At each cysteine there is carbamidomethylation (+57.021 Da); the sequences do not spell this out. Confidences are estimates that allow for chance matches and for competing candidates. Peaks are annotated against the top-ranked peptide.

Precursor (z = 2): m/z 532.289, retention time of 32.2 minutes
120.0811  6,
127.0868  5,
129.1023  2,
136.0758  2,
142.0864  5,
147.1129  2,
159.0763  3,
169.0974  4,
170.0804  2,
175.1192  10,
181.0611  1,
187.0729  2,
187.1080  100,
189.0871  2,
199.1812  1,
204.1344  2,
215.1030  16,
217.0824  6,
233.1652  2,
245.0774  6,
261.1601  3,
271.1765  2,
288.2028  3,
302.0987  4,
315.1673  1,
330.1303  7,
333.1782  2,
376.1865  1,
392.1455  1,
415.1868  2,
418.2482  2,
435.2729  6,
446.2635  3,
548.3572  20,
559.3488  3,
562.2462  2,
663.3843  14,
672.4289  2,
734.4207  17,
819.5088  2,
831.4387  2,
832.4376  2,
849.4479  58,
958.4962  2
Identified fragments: y2-NH3+ at 187.1080; imm(F) at 120.0811; a2+ at 217.0824; b2+ at 245.0774; y5+ at 559.3488; internal FL at 261.1601; y4+ at 446.2635; internal EG-CO at 159.0763; y2+ at 204.1344; y1+ at 147.1129; y1-H2O+ at 129.1023; y6+ at 672.4289; internal EG at 187.0729; internal FL-CO at 233.1652; y7+ at 819.5088; y3+ at 333.1782; y3-H2O+ at 315.1673; b3+ at 392.1455
Potential peptides:
  DEFLIIEGK - high
Modified residues: none; Elemental formula: C49H78N10O16; Calculated monoisotopic mass: 1062.5597 Da; Intensity explained: 44%; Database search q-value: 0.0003; Observed mass: 1062.563 Da; Residues whose order the peaks leave open: D1-E2
Probable second peptide in the scan: DVDADLFIR (2+), giving y1+ at 175.1192; b2+ at 215.1030; y2+ at 288.2028; b3+ at 330.1303; y3+ at 435.2729; y4+ at 548.3572; y5+ at 663.3843; y6+ at 734.4207; y7+ at 849.4479

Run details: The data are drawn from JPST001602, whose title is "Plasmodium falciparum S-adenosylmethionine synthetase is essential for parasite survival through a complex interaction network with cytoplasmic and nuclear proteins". The sample: organism: Plasmodium falciparum; strain: NF54; extract: streptavidin pull-down of biotinylated proteins; method: nanoLC-MS/MS Orbitrap Exploris 480 DDA positive mode. Digestion protease: trypsin. The fragments were produced by HCD.